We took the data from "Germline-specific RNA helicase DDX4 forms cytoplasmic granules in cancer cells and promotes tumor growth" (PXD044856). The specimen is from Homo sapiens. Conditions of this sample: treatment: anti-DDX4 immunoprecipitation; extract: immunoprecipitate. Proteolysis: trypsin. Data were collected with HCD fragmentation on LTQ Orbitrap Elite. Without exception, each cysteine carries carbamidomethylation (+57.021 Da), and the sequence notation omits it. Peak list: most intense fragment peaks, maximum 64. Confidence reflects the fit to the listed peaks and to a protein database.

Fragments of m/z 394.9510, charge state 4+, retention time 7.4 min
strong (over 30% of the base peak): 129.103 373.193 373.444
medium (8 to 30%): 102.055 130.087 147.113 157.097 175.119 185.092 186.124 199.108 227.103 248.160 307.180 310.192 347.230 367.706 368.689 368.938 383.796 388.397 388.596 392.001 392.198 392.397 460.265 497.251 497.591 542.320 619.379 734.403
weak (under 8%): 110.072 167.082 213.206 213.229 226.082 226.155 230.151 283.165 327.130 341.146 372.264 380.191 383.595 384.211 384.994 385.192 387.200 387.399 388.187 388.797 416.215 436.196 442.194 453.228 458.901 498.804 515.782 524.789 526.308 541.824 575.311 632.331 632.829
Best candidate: SPENTEGKDGSKVTK [confident]
Mods: none
Elemental formula: C64H109N19O27
Precursor error: +0.5 ppm
Intensity explained: 61%
Bond coverage: 11 of 14
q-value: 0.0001
From protein: High mobility group nucleosome-binding domain-containing protein 3 (HMGN3, Q15651)
Protein's organism: Homo sapiens
Observed mass: 1575.775 Da
Order not shown by the fragments: G7-K8, G10-K12
Fragment assignments:
| m/z | ion |
|---|---|
| 147.113 | y1 +K |
| 248.160 | y2 +T |
| 347.230 | y3 +V |
| 619.379 | y6 +GSK |
| 310.192 | y6 2+ |
| 734.403 | y7 +D |
| 367.706 | y7 2+ |
| 460.265 | y9 2+ +GK |
| 307.180 | y9 3+ |
| 524.789 | y10 2+ +E |
| 575.311 | y11 2+ +T |
| 632.331 | y12 2+ +N |
| 497.251 | y14 3+ +PE |
| 373.193 | y14 4+ |
| 185.092 | b2 +SP |
| 129.103 | y1-H2O |
| 130.087 | y1-NH3 |
| 230.151 | y2-H2O |
| 515.782 | y10-H2O 2+ |
| 167.082 | b2-H2O |
| 157.097 | a2 |
| 341.146 | internal PEN |
| 416.215 | internal TEGK |
| 442.194 | internal PENT |
| 102.055 | immonium E |
| 373.444 | y14 4+ iso1 |
| 632.829 | y12 2+ iso1 |